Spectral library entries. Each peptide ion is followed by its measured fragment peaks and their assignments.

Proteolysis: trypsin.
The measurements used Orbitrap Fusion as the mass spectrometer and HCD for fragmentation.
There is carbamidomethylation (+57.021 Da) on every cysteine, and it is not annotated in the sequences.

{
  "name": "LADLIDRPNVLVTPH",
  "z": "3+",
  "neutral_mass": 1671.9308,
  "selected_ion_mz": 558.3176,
  "mass_to_charge": [143.117, 156.076, 157.133, 173.128, 173.463, 185.128, 185.164, 186.123, 199.180, 201.123, 215.139, 229.118, 235.118, 253.129, 258.146, 272.171, 300.155, 303.166, 354.176, 385.244, 413.238, 453.245, 516.800, 522.289, 544.273, 560.324, 566.329, 574.314, 576.322, 621.293, 630.856, 632.861, 633.365, 687.397, 689.404, 720.358, 744.911, 745.413, 746.918, 749.419, 780.429, 780.932, 782.436, 850.465, 875.477, 895.496, 899.509, 963.548, 1008.579, 1036.578, 1087.540, 1107.629, 1121.666, 1135.644, 1139.661, 1192.679, 1196.690, 1208.695, 1212.708, 1218.685, 1236.692, 1240.705, 1307.730, 1311.737],
  "int": [3, 34, 48, 6, 19, 29, 4, 3, 6, 10, 4, 4, 35, 100, 4, 4, 38, 6, 14, 7, 5, 3, 5, 3, 3, 3, 4, 8, 5, 4, 15, 4, 5, 6, 4, 4, 12, 13, 10, 6, 5, 6, 6, 11, 3, 5, 3, 7, 7, 3, 3, 4, 5, 6, 4, 3, 3, 4, 3, 4, 14, 11, 7, 5],
  "label": ["", "y1", "a2", "internal-VT-CO", "", "b2", "", "", "", "internal-VT", "", "internal-DL", "y2-H2O", "y2", "", "", "b3", "", "y3", "a4", "b4", "y4", "y9++", "", "", "", "y5", "y10++", "", "", "y11++", "", "", "y12++", "", "", "y13++", "y13++ M+1", "", "", "y14++", "y14++ M+1", "", "", "", "", "", "", "", "", "", "", "", "", "", "", "", "", "", "", "", "", "", ""]
}
Probability correct: 0.99